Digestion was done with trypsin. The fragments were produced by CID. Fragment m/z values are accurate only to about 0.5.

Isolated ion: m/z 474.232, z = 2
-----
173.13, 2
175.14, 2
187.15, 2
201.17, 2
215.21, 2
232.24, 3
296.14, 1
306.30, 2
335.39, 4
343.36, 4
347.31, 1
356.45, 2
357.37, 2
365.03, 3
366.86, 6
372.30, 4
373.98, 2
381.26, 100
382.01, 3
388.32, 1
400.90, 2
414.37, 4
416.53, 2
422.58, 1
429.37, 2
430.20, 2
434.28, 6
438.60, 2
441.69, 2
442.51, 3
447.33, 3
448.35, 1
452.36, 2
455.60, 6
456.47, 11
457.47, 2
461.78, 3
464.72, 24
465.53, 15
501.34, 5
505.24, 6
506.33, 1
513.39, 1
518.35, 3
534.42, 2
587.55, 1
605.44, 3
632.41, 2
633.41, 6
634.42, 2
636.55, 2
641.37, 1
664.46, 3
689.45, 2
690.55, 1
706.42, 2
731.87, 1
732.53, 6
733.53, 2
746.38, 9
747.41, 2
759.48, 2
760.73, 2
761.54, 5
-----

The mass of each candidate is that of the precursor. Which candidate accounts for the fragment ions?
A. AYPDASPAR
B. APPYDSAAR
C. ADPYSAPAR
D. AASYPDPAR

Answer: C
The matched b and y ions number 10 for A, 3 for B, 12 for C and 4 for D.

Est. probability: 99%
Fragment ions: b2 = 187.15, y3 = 343.36, y7(2+) = 381.26, y4 = 414.37, b4-H2O = 429.37, b4 = 447.33, y5 = 501.34, b6 = 605.44, y6 = 664.46, y7 = 761.54